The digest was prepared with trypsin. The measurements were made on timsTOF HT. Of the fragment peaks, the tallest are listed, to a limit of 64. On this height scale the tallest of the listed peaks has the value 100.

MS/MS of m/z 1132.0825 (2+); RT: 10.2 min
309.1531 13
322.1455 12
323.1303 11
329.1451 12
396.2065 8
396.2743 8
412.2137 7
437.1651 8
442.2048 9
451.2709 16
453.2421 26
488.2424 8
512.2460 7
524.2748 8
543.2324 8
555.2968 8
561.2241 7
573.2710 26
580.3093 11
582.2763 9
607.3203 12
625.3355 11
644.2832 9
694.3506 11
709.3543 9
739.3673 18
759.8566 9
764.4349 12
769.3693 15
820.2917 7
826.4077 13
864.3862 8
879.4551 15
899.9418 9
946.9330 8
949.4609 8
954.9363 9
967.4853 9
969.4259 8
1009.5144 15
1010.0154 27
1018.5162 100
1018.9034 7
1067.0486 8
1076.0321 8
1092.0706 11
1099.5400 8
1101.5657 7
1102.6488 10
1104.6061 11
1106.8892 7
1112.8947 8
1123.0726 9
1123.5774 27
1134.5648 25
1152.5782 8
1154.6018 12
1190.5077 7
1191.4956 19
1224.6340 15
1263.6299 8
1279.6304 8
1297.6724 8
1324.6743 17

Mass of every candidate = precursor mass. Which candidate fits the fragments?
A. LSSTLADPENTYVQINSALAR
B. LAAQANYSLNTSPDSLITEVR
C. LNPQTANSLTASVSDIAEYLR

The answer is C. The counts of b and y ions that match are 0 for A, 0 for B and 12 for C.

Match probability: 0.99
Fragment matches:
| m/z | ion |
|---|---|
| 451.2709 | y3 |
| 580.3093 | y4 |
| 764.4349 | y6 |
| 879.4551 | y7 |
| 1152.5782 | y10 |
| 1324.6743 | y12 |
| 1018.5162 | y19++ |
| 453.2421 | b4 |
| 625.3355 | b6 |
| 739.3673 | b7 |
| 826.4077 | b8 |
| 1297.6724 | b13 |
| 949.4609 | y8-NH3 |
| 1134.5648 | y10-H2O |
| 1009.5144 | y19-H2O++ |
| 1010.0154 | y19-NH3++ |
| 607.3203 | b6-H2O |
| 1123.0726 | precursor-H2O++ |
| 1123.5774 | precursor-NH3++ |
| 512.2460 | internal PQTAN |